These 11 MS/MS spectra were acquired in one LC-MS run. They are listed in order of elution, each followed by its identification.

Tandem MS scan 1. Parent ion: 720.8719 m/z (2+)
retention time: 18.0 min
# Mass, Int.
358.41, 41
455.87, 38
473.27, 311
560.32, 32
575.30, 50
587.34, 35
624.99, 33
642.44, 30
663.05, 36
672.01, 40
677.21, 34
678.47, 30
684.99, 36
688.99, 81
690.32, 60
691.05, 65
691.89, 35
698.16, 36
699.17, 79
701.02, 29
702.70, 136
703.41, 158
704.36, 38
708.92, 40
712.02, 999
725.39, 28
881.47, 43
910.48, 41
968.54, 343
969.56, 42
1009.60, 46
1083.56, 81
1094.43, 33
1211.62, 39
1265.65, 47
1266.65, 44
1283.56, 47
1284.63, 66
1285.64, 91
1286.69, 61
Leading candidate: [TMT6plex]-QDGGEGHVGTVR, firm, 99%
Explained intensity: 57%; Organism: Homo sapiens; Neutral mass: 1439.729 Da
Annotated peaks:
b1+ 358.41
b2+ 473.27
b4+ 587.34
prec-H2O++ 712.02
y7+ 725.39
b7+ 910.48
y10+ 968.54
y10+ isotope 969.56
b8+ 1009.60
y11+ 1083.56
b11+ 1266.65

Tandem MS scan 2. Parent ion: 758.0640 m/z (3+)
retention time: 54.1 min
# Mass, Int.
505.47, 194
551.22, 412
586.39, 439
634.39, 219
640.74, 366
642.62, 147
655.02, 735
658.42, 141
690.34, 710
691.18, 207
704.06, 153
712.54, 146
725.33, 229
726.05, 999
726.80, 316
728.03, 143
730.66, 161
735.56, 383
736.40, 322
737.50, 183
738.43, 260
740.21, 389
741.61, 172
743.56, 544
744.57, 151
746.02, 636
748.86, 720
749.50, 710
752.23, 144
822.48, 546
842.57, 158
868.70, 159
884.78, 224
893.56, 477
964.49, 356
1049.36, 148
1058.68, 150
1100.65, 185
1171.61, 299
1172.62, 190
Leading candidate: [TMT6plex]-RELDVEEAHAASTEEK[TMT6plex], firm, 99%
Explained intensity: 54%; Organism: Homo sapiens; Neutral mass: 2271.170 Da
Annotated peaks:
y2+ 505.47
y8++ or b7++ 551.22
b8++ 586.39
y3+ 634.39
b9++ 655.02
b10++ 690.34
b11++ 726.05
y4+ 735.56
b4+ 743.56
b4+ isotope 744.57
prec-H2O+++ 752.23
y5+ 822.48
b5+ 842.57
b14++ 884.78
y6+ 893.56
y7+ 964.49
b7+ 1100.65
b8+ 1171.61

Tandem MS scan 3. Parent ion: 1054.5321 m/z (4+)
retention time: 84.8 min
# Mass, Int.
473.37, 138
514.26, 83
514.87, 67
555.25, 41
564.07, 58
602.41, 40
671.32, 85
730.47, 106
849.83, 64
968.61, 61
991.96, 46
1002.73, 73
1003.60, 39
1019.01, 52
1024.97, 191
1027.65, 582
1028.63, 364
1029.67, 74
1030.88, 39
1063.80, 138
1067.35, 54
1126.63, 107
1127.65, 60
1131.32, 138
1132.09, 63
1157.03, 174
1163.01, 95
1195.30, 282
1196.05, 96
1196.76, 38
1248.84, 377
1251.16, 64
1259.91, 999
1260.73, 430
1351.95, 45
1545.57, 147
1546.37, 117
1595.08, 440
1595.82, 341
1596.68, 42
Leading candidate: [TMT6plex]-SENENQEQIEESK[TMT6plex]EQQEPSSGGSVVPTVQEPK[TMT6plex], good, 90%
Explained intensity: 59%; Organism: Homo sapiens; Neutral mass: 4214.099 Da
Annotated peaks:
y2+ 473.37
y7++ 514.26
y8++ 564.07
y3+ 602.41
b4-H2O+ 671.32
y4+ 730.47
y15++ 849.83
b13++ 1002.73
y7+ 1027.65
y7+ isotope 1028.63
b14++ 1067.35
y8+ 1126.63
y8+ isotope 1127.65
b15++ 1131.32
b16++ 1195.30
b17++ 1259.91
b24++ 1545.57
b25++ 1595.08

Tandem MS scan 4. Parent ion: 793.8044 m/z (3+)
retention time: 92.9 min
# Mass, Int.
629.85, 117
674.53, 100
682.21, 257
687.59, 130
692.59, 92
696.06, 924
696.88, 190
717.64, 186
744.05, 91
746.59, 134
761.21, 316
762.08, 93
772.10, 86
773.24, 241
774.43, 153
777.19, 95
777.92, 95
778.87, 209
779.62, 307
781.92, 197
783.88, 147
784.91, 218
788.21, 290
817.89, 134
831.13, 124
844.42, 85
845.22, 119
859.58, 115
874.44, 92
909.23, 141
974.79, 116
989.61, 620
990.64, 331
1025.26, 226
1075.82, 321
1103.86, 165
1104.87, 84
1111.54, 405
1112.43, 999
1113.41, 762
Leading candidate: [TMT6plex]-TTSNLLSSK[TMT6plex]PSLQTSK[TMT6plex], firm, 99%
Explained intensity: 35%; Organism: Homo sapiens; Neutral mass: 2378.391 Da
Annotated peaks:
y4+ 692.59
b9++ 696.06
y9++ 717.64
b5+ 746.59
y10++ 761.21
y11++ 817.89
b12++ 844.42
b6+ 859.58
y12++ or y6-H2O+ 874.44
y14++ 974.79
y7+ 989.61
y7+ isotope 990.64
y15++ 1025.26

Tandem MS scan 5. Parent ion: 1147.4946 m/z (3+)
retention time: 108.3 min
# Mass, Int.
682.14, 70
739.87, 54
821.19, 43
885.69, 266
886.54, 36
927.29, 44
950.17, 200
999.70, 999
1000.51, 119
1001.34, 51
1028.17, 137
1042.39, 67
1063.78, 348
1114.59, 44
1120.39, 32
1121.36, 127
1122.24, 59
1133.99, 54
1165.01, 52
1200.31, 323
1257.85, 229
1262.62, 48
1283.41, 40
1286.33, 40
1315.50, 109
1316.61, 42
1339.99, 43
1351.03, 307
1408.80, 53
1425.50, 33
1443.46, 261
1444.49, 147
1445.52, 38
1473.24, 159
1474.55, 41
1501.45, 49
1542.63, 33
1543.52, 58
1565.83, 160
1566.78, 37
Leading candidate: [TMT6plex]-EDM[Oxidation]AALEK[TMT6plex]DYEEVGADSADGEDEGEEY, firm, 99%
Explained intensity: 80%; Organism: Homo sapiens; Neutral mass: 3439.462 Da
Annotated peaks:
b8++ 682.14
b10++ 821.19
b11++ 885.69
y8+ 927.29
b12++ 950.17
b13++ 999.70
b14++ 1028.17
y9+ 1042.39
b15++ 1063.78
b16++ 1121.36
y11+ or b18++ 1200.31
b19++ 1257.85
b20++ 1286.33
y12+ 1315.50
y12+ isotope 1316.61
b21++ 1351.03
y14-H2O+ 1425.50
y14+ 1443.46
y14+ isotope 1444.49
b24++ 1501.45
y15+ 1542.63
b25++ 1565.83

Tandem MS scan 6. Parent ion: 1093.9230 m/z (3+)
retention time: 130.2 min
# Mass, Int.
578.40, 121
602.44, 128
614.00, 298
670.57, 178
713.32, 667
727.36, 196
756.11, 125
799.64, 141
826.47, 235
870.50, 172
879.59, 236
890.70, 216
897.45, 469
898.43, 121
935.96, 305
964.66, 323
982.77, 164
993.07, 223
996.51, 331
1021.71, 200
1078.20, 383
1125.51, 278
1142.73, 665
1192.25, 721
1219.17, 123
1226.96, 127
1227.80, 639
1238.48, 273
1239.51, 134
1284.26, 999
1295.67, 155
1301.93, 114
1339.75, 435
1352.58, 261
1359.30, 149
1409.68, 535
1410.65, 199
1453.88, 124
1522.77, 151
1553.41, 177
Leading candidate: [TMT6plex]-STK[TMT6plex]PIVAAINGSC[Carbamidomethyl]LGGGLEVAISC[Carbamidomethyl]QYR, firm, 99%
Explained intensity: 90%; Organism: Homo sapiens; Neutral mass: 3278.747 Da
Annotated peaks:
b7++ 578.40
b8++ 614.00
b9++ 670.57
y5+ 713.32
b11++ 756.11
b12++ 799.64
y6+ 826.47
b13-H2O++ 870.50
b13++ 879.59
y7+ 897.45
y7+ isotope 898.43
b14++ 935.96
b15++ 964.66
b16++ 993.07
y8+ 996.51
b17++ 1021.71
b18++ 1078.20
y9+ 1125.51
b19++ 1142.73
b20++ 1192.25
b21-NH3++ or b21-H2O++ 1219.17
b21++ 1227.80
y10+ 1238.48
y10+ isotope 1239.51
b22++ 1284.26
y11+ 1295.67
b9+ 1339.75
y12+ 1352.58
y13+ 1409.68
y13+ isotope 1410.65
b10+ 1453.88
y14+ 1522.77
b26++ 1553.41

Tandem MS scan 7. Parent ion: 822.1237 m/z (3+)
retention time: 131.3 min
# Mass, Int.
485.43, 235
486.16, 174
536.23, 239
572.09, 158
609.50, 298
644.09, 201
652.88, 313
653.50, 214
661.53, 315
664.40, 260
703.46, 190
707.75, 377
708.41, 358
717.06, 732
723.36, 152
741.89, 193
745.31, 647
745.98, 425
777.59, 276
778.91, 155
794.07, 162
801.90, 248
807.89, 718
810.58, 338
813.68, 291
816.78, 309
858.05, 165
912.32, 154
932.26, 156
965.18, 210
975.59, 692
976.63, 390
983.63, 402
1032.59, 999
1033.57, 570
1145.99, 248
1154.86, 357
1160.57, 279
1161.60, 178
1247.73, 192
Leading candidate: [TMT6plex]-RLPPFETFSQGPTLQFTLR, firm, 99%
Explained intensity: 58%; Organism: Homo sapiens; Neutral mass: 2463.349 Da
Annotated peaks:
b6++ 485.43
y4+ 536.23
b8++ 609.50
b9-H2O++ 644.09
b9++ 652.88
y5+ 664.40
b10++ 717.06
b11++ 745.31
y6+ 777.59
b12++ 794.07
b15++ 965.18
y8+ 975.59
y8+ isotope 976.63
y17++ 983.63
y9+ 1032.59
y9+ isotope 1033.57
b18++ 1145.99
y10+ 1160.57
y10+ isotope 1161.60
y11+ 1247.73

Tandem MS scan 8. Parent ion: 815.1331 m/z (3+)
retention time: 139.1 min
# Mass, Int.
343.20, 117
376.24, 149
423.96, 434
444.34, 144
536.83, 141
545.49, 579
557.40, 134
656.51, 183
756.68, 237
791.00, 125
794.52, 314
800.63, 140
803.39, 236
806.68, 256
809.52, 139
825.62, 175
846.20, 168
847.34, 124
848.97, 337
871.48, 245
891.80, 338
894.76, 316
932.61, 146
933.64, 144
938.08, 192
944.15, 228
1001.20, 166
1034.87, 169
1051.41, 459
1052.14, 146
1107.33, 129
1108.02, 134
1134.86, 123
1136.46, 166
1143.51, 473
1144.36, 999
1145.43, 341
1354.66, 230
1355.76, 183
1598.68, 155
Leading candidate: [TMT6plex]-LTLVFEFC[Carbamidomethyl]DQDLK[TMT6plex]K[TMT6plex], firm, 99%
Explained intensity: 41%; Organism: Homo sapiens; Neutral mass: 2442.377 Da
Annotated peaks:
b1+ 343.20
y1+ 376.24
y3++ 423.96
b2+ 444.34
y5++ 545.49
b3+ 557.40
b4+ 656.51
y8++ 756.68
b5+ 803.39
y10++ 894.76
b6+ 932.61
y11++ 944.15
b13++ 1034.87
y13++ 1051.41
b9+ 1354.66
b9+ isotope 1355.76

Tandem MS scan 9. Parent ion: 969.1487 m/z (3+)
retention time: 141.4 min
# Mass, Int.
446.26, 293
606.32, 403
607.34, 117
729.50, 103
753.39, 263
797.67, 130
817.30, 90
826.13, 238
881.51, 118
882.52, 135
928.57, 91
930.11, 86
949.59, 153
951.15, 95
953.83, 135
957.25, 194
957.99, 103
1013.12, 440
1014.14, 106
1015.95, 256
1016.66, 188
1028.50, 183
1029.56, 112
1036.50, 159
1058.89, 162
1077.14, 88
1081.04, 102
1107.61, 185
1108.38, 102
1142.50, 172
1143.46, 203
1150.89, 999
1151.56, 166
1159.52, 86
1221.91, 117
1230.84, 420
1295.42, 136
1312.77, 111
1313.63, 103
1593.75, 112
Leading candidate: [TMT6plex]-NPSGSGPPLSIEDLGLNFQFC[Carbamidomethyl]PSSR, good, 90%
Explained intensity: 65%; Organism: Homo sapiens; Neutral mass: 2904.424 Da
Annotated peaks:
y4+ 446.26
y5+ 606.32
y5+ isotope 607.34
b6+ 729.50
y6+ 753.39
b14++ 797.67
b15++ 826.13
y7+ 881.51
b16++ 882.52
b18++ 1013.12
y8+ 1028.50
y8+ isotope 1029.56
b9+ 1036.50
b19++ 1077.14
y9+ 1142.50
b20++ 1150.89
b21-H2O++ 1221.91
b21++ 1230.84
y11+ 1312.77
y11+ isotope 1313.63
b14+ 1593.75

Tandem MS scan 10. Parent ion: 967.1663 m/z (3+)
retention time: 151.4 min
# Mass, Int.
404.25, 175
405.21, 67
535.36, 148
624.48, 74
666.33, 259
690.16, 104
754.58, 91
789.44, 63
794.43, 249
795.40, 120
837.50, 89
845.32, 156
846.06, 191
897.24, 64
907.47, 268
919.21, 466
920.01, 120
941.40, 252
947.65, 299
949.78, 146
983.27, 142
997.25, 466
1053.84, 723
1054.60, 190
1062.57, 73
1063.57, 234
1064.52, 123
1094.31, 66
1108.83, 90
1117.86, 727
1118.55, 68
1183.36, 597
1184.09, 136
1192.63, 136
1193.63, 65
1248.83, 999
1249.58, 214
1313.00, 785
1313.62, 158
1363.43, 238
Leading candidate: [TMT6plex]-HEDLLAQATGIESLEGVLQMMQTR, firm, 99%
Explained intensity: 79%; Organism: Homo sapiens; Neutral mass: 2898.477 Da
Annotated peaks:
y3+ 404.25
y3+ isotope 405.21
y4+ 535.36
b10-H2O++ 624.48
y5+ 666.33
b11++ 690.16
b12++ 754.58
y6+ 794.43
y6+ isotope 795.40
b5+ 837.50
y16++ 897.24
y7+ 907.47
b15++ 919.21
b16++ 947.65
b17++ 997.25
b18++ 1053.84
y9+ 1063.57
y9+ isotope 1064.52
b19-H2O++ 1108.83
b19++ 1117.86
b20++ 1183.36
y10+ 1192.63
b21++ 1248.83
b22++ 1313.00
b23++ 1363.43

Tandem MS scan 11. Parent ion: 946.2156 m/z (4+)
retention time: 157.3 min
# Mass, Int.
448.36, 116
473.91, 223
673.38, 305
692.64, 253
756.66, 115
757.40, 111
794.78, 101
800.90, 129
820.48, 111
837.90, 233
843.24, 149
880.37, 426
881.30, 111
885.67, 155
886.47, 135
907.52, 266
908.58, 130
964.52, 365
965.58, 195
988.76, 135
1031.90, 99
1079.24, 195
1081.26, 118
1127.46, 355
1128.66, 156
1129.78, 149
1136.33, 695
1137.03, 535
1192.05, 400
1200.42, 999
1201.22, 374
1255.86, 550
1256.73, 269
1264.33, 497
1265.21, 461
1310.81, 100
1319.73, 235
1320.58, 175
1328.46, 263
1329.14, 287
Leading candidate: [TMT6plex]-FAPQFSGYQQQDC[Carbamidomethyl]QELLAFLLDGLHEDLNR, good, 90%
Explained intensity: 40%; Organism: Homo sapiens; Neutral mass: 3780.833 Da
Annotated peaks:
b2+ 448.36
b4+ 673.38
b5+ 820.48
y21+++ 843.24
b6+ 907.52
b6+ isotope 908.58
b7+ 964.52
b7+ isotope 965.58
b16++ 1079.24
y19++ 1136.33
y20++ 1200.42
y21++ 1264.33
y22++ 1328.46

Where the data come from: Taxon: Homo sapiens. Digestion protease: trypsin. The measurements used Orbitrap Fusion Lumos as the mass spectrometer and CID for fragmentation. Fragment masses are of low resolution, good to about 0.5 m/z.